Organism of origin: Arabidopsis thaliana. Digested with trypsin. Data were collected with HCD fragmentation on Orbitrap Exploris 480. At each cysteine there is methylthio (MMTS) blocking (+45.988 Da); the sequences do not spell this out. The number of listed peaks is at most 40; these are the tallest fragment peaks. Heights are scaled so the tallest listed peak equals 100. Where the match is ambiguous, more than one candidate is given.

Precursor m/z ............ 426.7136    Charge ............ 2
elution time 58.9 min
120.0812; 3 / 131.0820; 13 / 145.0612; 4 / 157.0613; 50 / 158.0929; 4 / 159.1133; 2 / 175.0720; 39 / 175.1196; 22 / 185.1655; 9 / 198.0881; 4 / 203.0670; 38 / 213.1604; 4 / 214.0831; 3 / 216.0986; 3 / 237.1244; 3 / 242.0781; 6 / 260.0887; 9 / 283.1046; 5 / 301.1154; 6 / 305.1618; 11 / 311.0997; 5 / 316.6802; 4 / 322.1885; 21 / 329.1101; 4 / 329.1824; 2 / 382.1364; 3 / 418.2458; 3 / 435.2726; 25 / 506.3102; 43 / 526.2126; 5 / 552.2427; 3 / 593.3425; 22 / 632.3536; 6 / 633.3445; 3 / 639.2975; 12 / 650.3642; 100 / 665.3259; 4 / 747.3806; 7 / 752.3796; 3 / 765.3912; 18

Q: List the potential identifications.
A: SDGSALFR
Estimated probability: 99%

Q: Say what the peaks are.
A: immonium F at 120.0812, int(GS) at 145.0612, y1-17 at 158.0929, a2 at 175.0720, y1 at 175.1196, int(GSA-18) at 198.0881, b2 at 203.0670, int(GSA) at 216.0986, b3-18 at 242.0781, b3 at 260.0887, y2-17 at 305.1618, y6-18^2 at 316.6802, y2 at 322.1885, b4-18 at 329.1101, int(GSAL) at 329.1824, y3-17 at 418.2458, y3 at 435.2726, y4 at 506.3102, y5 at 593.3425, y6-18 at 632.3536, y6 at 650.3642, y7-18 at 747.3806, y7 at 765.3912

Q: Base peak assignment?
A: The peak at m/z 650.3642 is y6: the last 6 residues (GSALFR), charge 1+.